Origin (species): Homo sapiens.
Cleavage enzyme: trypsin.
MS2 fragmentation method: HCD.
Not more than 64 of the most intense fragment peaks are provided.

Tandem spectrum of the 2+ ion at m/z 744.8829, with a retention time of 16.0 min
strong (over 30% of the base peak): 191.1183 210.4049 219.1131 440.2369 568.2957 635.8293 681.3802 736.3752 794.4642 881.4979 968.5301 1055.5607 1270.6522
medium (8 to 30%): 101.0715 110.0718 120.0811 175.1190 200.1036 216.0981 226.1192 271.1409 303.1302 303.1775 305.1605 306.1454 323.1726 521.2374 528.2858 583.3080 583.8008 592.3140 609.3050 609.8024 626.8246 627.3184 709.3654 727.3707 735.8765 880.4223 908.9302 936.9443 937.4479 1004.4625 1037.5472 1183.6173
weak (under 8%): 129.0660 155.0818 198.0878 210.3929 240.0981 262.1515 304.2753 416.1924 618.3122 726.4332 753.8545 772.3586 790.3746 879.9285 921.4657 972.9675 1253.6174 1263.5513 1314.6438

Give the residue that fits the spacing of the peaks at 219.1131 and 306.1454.
The gap amounts to 87.0323; the matching residue is serine (S) at residue mass 87.0320.

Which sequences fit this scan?
AFSQSSSLIQHQR (confidence 0.99)

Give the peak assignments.
101.07 (imm Q), 110.07 (imm H), 120.08 (imm F), 175.12 (y1), 191.12 (a2), 198.09 (int. SQ-H2O), 216.10 (int. SQ), 219.11 (b2), 303.13 (int. SQS), 303.18 (y2), 306.15 (b3), 416.19 (b4-H2O), 440.24 (y3), 521.24 (b5), 528.29 (y9++), 568.30 (y4), 583.31 (y10-H2O++), 583.80 (y10-NH3++), 592.31 (y10++), 626.82 (y11-H2O++), 627.32 (y11-NH3++), 635.83 (y11++), 681.38 (y5), 709.37 (y12++), 735.88 (precursor-H2O++), 736.38 (precursor-NH3++), 790.37 (b8-H2O), 794.46 (y6), 881.50 (y7), 921.47 (b9), 968.53 (y8), 1037.55 (y9-H2O), 1055.56 (y9), 1183.62 (y10), 1253.62 (y11-NH3), 1270.65 (y11), 1314.64 (b12)

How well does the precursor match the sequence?
Against the calculated m/z of 744.8813, the error is +2.1 ppm.

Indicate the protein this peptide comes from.
Zinc finger protein 79 (ZNF79, Q15937), residues 229 to 241.